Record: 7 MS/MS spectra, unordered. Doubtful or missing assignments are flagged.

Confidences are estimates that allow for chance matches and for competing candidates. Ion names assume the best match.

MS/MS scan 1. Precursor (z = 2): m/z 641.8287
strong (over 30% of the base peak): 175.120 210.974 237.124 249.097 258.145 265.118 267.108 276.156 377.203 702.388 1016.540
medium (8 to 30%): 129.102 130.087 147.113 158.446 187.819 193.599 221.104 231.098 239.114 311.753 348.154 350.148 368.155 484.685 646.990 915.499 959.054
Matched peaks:
175.120 y1 +R
702.388 y6
915.499 y8 +NV
1016.540 y9 +T
267.108 b2 +EH
368.155 b3 +T
249.097 b2-H2O
350.148 b3-H2O
239.114 a2
Proposed sequence: EHTNVSSPQKR - 0.90

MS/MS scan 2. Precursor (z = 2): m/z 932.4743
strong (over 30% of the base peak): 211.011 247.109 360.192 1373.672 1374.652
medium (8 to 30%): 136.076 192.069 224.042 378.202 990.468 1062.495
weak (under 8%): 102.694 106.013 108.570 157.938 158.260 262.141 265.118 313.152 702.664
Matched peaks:
990.468 y10
1373.672 y14
265.118 b2 +YT
378.202 b3 +L
247.109 b2-H2O
360.192 b3-H2O
313.152 int PNT
136.076 imm Y
Proposed sequence: YTLLPNTAGASTAEEAVR - 0.60; else none of these - 0.40

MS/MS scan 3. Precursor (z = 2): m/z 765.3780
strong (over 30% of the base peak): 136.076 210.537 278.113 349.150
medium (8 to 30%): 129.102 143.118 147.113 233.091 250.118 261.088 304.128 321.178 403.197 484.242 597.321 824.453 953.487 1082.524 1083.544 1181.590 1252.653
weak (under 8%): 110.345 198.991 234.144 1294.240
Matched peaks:
147.113 y1 +K
234.144 y2 +S
321.178 y3 +S
484.242 y4 +Y
597.321 y5 +L
824.453 y7 +NI
953.487 y8 +E
1082.524 y9 +E
1181.590 y10 +V
1252.653 y11 +A
278.113 b2 +YN
349.150 b3 +A
129.102 y1-H2O
261.088 b2-NH3
250.118 a2
136.076 imm Y
Proposed sequence: YNAVEENILYSSK - 0.99

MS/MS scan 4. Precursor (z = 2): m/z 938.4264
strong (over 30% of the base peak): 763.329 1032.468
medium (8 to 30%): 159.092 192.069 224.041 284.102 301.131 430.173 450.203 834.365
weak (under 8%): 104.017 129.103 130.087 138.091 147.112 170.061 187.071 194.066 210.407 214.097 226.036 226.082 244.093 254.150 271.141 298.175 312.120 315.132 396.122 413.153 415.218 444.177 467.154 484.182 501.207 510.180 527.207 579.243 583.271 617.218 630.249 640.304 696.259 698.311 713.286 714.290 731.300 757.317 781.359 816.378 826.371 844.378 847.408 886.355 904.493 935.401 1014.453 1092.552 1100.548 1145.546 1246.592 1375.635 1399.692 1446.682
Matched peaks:
147.112 y1 +K
450.203 y3 +C[+71.0371]E
579.243 y4 +E
763.329 y6 +PS
834.365 y7 +A
935.401 y8 +T
1032.468 y9 +P
1145.546 y10 +I
1246.592 y11 +T
1375.635 y12 +E
1446.682 y13 +A
301.131 b2 +WN
430.173 b3 +E
501.207 b4 +A
630.249 b5 +E
731.300 b6 +T
844.378 b7 +I
129.103 y1-H2O
130.087 y1-NH3
1014.453 y9-H2O
284.102 b2-NH3
413.153 b3-NH3
484.182 b4-NH3
713.286 b6-H2O
826.371 b7-H2O
226.082 int NE-H2O
244.093 int NE
315.132 int NEA
415.218 int AETI
583.271 int PTAPSE
617.218 int PSEC[+71.0371]E
159.092 imm W
Proposed sequence: WNEAETIPTAPSEC[+71.0371]EK - 0.90

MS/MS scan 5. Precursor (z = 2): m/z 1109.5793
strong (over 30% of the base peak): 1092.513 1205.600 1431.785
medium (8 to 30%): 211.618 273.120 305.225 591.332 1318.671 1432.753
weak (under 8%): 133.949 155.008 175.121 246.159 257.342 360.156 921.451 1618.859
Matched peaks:
175.121 y1 +R
246.159 y2 +A
591.332 y5 +TIM
921.451 y8 +TND
1092.513 y10 +GN
1205.600 y11 +I
1318.671 y12 +L
1431.785 y13 +L
273.120 int SAN
360.156 int SANS
Proposed sequence: ISANSQSVLLIGNTNDTIMAR - 0.90

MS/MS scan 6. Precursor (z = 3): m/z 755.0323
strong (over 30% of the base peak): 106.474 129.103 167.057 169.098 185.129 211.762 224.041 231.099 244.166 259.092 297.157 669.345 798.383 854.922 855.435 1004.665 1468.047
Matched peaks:
244.166 y2 +PK
798.383 y14²⁺
854.922 y15²⁺ +L
259.092 b2 +EE
129.103 y1-H2O
231.099 a2
297.157 int PAQ
Proposed sequence: EEPAQLSFFDEAEKPAETPK - 0.60; else none of these - 0.40

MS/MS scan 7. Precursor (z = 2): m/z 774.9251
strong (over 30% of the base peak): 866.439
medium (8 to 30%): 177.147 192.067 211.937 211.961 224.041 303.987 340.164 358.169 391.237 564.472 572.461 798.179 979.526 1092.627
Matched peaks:
391.237 y3 +PFK
866.439 y7
979.526 y8 +L
1092.627 y9 +L
358.169 b5
340.164 b5-H2O
Proposed sequence: VGSGGVLLPQYSPFK - 0.90

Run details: Organism of origin: Bacillus subtilis subsp. subtilis str. 168. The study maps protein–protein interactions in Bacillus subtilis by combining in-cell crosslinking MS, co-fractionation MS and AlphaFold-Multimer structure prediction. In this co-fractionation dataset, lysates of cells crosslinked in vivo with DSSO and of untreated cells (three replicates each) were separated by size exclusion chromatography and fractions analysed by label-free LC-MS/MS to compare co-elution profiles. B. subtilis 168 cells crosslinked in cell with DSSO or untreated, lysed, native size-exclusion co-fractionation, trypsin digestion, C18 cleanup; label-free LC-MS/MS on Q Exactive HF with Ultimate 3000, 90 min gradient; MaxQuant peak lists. Proteins were cut into peptides with trypsin.